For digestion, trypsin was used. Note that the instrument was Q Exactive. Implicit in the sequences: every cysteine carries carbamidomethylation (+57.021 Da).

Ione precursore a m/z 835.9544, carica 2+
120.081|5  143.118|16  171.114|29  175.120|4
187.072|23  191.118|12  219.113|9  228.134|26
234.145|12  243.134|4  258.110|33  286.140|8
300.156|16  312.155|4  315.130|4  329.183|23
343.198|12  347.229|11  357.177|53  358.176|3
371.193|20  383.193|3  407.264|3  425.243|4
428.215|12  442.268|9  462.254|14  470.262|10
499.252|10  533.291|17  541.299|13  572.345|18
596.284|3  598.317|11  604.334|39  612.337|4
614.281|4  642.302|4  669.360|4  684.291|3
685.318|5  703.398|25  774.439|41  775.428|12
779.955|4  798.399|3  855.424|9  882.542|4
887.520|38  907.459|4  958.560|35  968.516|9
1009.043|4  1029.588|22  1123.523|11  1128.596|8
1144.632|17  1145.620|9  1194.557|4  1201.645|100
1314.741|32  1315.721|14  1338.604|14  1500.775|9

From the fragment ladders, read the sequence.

The precursor is at m/z 835.9544, its charge is 2+, and its neutral mass is 1669.894 Da.

y ladder from the C-terminus, baseline water + proton = 19.018:
y2 234.145: +215.127 = a gap (could be K + S, in either order)
y3 347.229: +113.084 = L/I
y4 462.254: +115.025 = D
y5 533.291: +71.037 = A
y6 604.334: +71.043 = A
y7 703.398: +99.064 = V
y8 774.439: +71.041 = A
y9 887.520: +113.081 = L/I
y10 958.560: +71.040 = A
y11 1029.588: +71.028 = A
y12 1144.632: +115.044 = D
y13 1201.645: +57.013 = G
y14 1314.741: +113.096 = L/I
Step from the last y ion to MH+: 356.16 = a gap that this step does not resolve

The b-ion series, read from the N-terminus, with a start of 1.007 (one proton):
b2 171.114: +170.107 = a gap (could be A + V, or G + L/I, in either order)
b3 228.134: +57.020 = G
b4 357.177: +129.043 = E
b5 470.262: +113.085 = L/I
b7 642.302: +172.040 = a gap (could be D + G, in either order)
b ion 968.516: +326.214 = a gap that this step does not resolve

What the steps support is [170.107 Da]GELGDAALAVAADL[215.127 Da]; they leave the rest open. L is written for L/I.

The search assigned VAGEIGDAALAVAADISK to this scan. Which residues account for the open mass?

The gap of 170.107 is VA, calculated 170.106.
The gap of 215.127 is SK, calculated 215.127.
The whole peptide comes to 1669.889 Da, against 1669.894 measured.

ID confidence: 0.99
What each peak is:
  143.118 a2
  171.114 b2
  187.072 internal-GE
  228.134 b3
  234.145 y2
  243.134 internal-EI
  258.110 internal-AGE
  286.140 internal-IGD
  300.156 internal-GEI
  315.130 internal-GDAA
  329.183 a4
  347.229 y3
  357.177 b4
  371.193 internal-AGEI
  442.268 a5
  462.254 y4
  470.262 b5
  533.291 y5
  604.334 y6
  642.302 b7
  703.398 y7
  774.439 y8
  887.520 y9
  958.560 y10
  968.516 b11
  1029.588 y11
  1144.632 y12
  1201.645 y13
  1314.741 y14
  1500.775 y16